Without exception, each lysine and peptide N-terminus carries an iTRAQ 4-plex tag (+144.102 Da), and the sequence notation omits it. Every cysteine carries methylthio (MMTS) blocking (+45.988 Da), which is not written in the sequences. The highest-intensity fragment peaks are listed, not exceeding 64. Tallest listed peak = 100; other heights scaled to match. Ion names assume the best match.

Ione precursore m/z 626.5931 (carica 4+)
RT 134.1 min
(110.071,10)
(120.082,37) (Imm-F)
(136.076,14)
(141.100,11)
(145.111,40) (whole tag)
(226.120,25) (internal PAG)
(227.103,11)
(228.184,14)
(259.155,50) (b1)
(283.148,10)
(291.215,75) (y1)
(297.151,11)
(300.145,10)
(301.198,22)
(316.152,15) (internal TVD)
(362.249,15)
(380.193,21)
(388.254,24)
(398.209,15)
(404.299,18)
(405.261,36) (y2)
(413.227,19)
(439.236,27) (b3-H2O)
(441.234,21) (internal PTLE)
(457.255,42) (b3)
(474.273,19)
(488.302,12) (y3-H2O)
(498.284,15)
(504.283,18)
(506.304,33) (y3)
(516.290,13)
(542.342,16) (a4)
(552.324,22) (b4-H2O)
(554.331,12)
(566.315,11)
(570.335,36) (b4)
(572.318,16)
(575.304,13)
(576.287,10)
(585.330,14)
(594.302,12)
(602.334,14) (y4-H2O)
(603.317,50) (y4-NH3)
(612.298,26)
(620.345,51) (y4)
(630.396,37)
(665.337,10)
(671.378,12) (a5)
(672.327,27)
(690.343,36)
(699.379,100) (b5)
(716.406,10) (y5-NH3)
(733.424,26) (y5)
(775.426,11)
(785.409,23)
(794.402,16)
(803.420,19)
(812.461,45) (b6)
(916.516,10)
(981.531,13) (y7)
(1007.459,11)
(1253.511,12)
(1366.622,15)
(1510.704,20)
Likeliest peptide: NPTLEIPAGATVDVTFINTNK
Match confidence: very strong, 99%
Mods: only the fixed ones
Chemical formula: C106[13C]6H183N27[15N]2O35
Calculated mass: 2502.3573 Da
Error: -5.6 ppm
Matched intensity: 55%
Protein match: Rusticyanin (rus, B7JAQ0)
Order not fixed by the main ion series: P2-T3, P7-V14, T15-F16

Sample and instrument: Sample: Acidithiobacillus ferrooxidans ATCC 53993. Protein cleavage by trypsin. MS used: TripleTOF 5600.